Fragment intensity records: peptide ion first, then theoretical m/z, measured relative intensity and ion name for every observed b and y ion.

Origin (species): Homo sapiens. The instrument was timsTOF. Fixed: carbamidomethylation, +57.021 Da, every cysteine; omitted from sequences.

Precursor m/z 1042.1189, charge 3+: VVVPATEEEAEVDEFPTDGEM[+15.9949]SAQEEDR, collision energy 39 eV
	199.144 / 89 b2
	298.213 / 68 b3
	395.265 / 100 b4
	419.188 / 79 y3
	491.201 / 84 y8^2+
	548.231 / 22 y4
	567.350 / 36 b6
	584.233 / 39 y10^2+
	676.290 / 49 y5
	696.393 / 68 b7
	740.796 / 81 y13^2+
	747.327 / 46 y6
	814.331 / 8 y14^2+
	825.435 / 70 b8
	834.359 / 80 y7
	878.852 / 54 y15^2+
	936.365 / 81 y16^2+
	954.478 / 42 b9
	1025.515 / 27 b10
	1050.421 / 51 y18^2+
	1154.558 / 91 b11
	1167.458 / 17 y10
	1253.626 / 59 b12
	1414.072 / 73 y25^2+
	1463.606 / 67 y26^2+
	1480.586 / 35 y13
	1644.764 / 46 b15

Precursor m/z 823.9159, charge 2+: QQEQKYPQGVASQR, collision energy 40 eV
	386.167 / 78 b3
	390.210 / 86 y3
	461.247 / 91 y4
	514.226 / 70 b4
	805.384 / 98 b6
	842.448 / 57 y8
	1005.511 / 53 y9
	1133.606 / 100 y10

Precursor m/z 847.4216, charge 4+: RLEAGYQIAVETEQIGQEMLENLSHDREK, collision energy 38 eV
	345.682 / 28 b6^2+
	409.711 / 29 b7^2+
	466.253 / 100 b8^2+
	501.772 / 52 b9^2+
	527.294 / 46 b5
	551.306 / 43 b10^2+
	564.276 / 27 y9^2+
	615.828 / 35 b11^2+
	666.351 / 34 b12^2+
	690.357 / 27 b6
	750.859 / 26 y12^2+
	771.374 / 38 y6
	814.888 / 24 y13^2+
	818.416 / 22 b7
	843.399 / 79 y14^2+
	851.444 / 16 b15^2+
	884.458 / 29 y7
	899.941 / 14 y15^2+
	931.500 / 28 b8
	1002.537 / 27 b9
	1028.492 / 46 y17^2+
	1079.016 / 39 y18^2+
	1101.605 / 39 b10
	1127.544 / 26 y9
	1143.537 / 28 y19^2+
	1193.071 / 48 y20^2+
	1195.089 / 24 b21^2+
	1228.590 / 19 y21^2+
	1230.648 / 14 b11
	1240.628 / 8 y10
	1628.770 / 4 y13

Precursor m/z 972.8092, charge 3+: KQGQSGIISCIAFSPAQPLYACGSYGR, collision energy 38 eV
	442.241 / 19 b4
	539.257 / 50 y5
	572.266 / 100 y10^2+
	586.294 / 82 b6
	622.327 / 75 b12^2+
	671.814 / 67 y12^2+
	695.861 / 72 b13^2+
	699.288 / 32 y6
	699.378 / 74 b7
	720.340 / 73 y13^2+
	739.377 / 48 b14^2+
	763.856 / 78 y14^2+
	770.325 / 38 y7
	812.462 / 36 b8
	823.422 / 94 b16^2+
	837.391 / 43 y15^2+
	872.909 / 81 y16^2+
	887.451 / 7 b17^2+
	899.495 / 40 b9
	933.388 / 35 y8
	1059.525 / 36 b10
	1143.525 / 24 y10
	1172.609 / 8 b11
	1243.646 / 98 b12
	1342.621 / 31 y12
	1390.715 / 45 b13
	1439.674 / 43 y13
	1477.747 / 18 b14

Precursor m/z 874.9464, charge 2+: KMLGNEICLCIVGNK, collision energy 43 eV
	417.246 / 100 y4
	530.330 / 55 y5
	673.334 / 56 b6
	803.444 / 59 y7
	963.475 / 48 y8
	1219.563 / 15 b10
	1376.666 / 23 y12
	1488.737 / 38 b13

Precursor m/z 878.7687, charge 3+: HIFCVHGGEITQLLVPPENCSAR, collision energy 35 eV
	736.304 / 69 y6
	746.872 / 75 b13^2+
	803.414 / 73 b14^2+
	833.357 / 58 y7
	852.948 / 59 b15^2+
	930.410 / 100 y8
	1029.478 / 43 y9
	1255.646 / 25 y11

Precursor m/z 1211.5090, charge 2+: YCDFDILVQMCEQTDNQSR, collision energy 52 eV
	439.128 / 70 b3
	504.252 / 96 y4
	701.224 / 54 b5
	720.327 / 78 y6
	814.308 / 94 b6
	848.386 / 26 y7
	927.392 / 81 b7
	977.428 / 46 y8
	1026.460 / 79 b8
	1154.519 / 67 b9
	1268.499 / 41 y10
	1396.558 / 100 y11
	1495.626 / 35 y12

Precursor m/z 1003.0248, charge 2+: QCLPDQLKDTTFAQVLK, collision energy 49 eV
	289.096 / 59 b2
	359.265 / 56 y3
	487.324 / 100 y4
	558.361 / 58 y5
	806.477 / 36 y7
	907.525 / 55 y8
	983.498 / 59 b8
	1098.525 / 23 b9
	1150.647 / 23 y10
	1391.789 / 18 y12

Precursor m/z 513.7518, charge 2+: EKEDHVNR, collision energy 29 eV
	387.187 / 58 b3
	388.230 / 68 y3
	525.289 / 35 y4
	640.316 / 100 y5
	738.342 / 94 b6
	769.359 / 83 y6

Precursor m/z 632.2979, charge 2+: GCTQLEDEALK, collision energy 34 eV
	331.234 / 69 y3
	460.277 / 100 y4
	575.304 / 51 y5
	704.346 / 84 y6
	817.430 / 64 y7
	945.489 / 21 y8
	1046.536 / 88 y9

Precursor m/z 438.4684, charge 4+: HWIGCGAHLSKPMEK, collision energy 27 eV
	324.146 / 56 b2
	407.196 / 52 y3
	437.230 / 56 b3
	460.203 / 69 b8^2+
	485.263 / 54 y8^2+
	494.251 / 11 b4
	504.249 / 100 y4
	549.292 / 92 y10^2+
	632.344 / 62 y5
	657.818 / 64 y12^2+
	711.303 / 19 b6
	719.376 / 47 y6
	782.340 / 72 b7
	832.460 / 82 y7
	919.399 / 21 b8
	1097.577 / 47 y10

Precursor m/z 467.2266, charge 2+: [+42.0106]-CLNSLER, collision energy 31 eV
	304.162 / 33 y2
	316.133 / 8 b2
	417.246 / 17 y3
	504.278 / 43 y4
	517.208 / 20 b4
	618.321 / 100 y5
	630.292 / 20 b5

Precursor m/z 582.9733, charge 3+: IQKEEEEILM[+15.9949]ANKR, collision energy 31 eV
	318.168 / 100 y5^2+
	488.294 / 55 y4
	635.329 / 34 y5
	689.338 / 67 y11^2+
	748.413 / 39 y6
	753.385 / 71 y12^2+
	817.414 / 72 y13^2+
	861.497 / 47 y7
	886.415 / 84 b7
	990.540 / 29 y8
	999.499 / 20 b8

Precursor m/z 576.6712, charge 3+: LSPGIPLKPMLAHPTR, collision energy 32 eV
	255.643 / 26 y4^2+
	373.219 / 16 y3
	413.224 / 19 y7^2+
	461.750 / 43 y8^2+
	468.282 / 26 b5
	510.278 / 13 y4
	525.797 / 24 y9^2+
	581.315 / 30 y5
	630.866 / 100 y11^2+
	687.408 / 8 y12^2+
	694.399 / 17 y6
	764.445 / 3 y14^2+
	807.961 / 27 y15^2+
	825.440 / 17 y7
	922.493 / 43 y8
	1050.588 / 3 y9